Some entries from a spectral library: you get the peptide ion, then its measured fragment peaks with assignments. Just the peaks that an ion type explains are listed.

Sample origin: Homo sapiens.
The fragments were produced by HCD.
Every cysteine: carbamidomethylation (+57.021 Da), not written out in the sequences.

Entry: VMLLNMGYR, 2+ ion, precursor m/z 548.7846
136.075 / 23% Imm-Y
158.092 / 2% y1-NH3+
175.118 / 9% y1+
199.180 / 9% int LL-CO
203.121 / 62% a2+
217.136 / 8% int ML-CO
227.175 / 4% int LL
228.133 / 2% int LN
231.115 / 45% b2+
245.132 / 4% int ML
246.089 / 2% int NM
303.111 / 2% int NMG
321.155 / 2% y2-NH3+
338.181 / 2% y2+
341.218 / 3% int LLN
344.199 / 11% b3+
358.214 / 2% int MLL
378.176 / 3% y3-NH3+
395.202 / 12% y3+
509.217 / 3% y4-NH3+
526.242 / 14% y4+
623.258 / 7% y5-NH3+
640.285 / 55% y5+
736.342 / 3% y6-NH3+
753.368 / 60% y6+
849.429 / 4% y7-NH3+
866.452 / 100% y7+
997.492 / 20% y8+
Confidence: firm, 99%

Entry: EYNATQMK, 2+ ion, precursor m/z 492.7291
129.102 / 17% y1-H2O+
130.086 / 12% y1-NH3+
136.076 / 19% Imm-Y
147.113 / 36% y1+
230.114 / 12% int TQ
265.119 / 47% a2+
275.104 / 18% b2-H2O+
278.153 / 31% y2+
293.115 / 8% b2+
388.201 / 7% y3-H2O+
389.145 / 98% b3-H2O+
406.213 / 18% y3+
460.182 / 11% b4-H2O+
507.260 / 100% y4+
578.298 / 41% y5+
675.319 / 10% y6-NH3+
692.343 / 58% y6+
Confidence: firm, 99%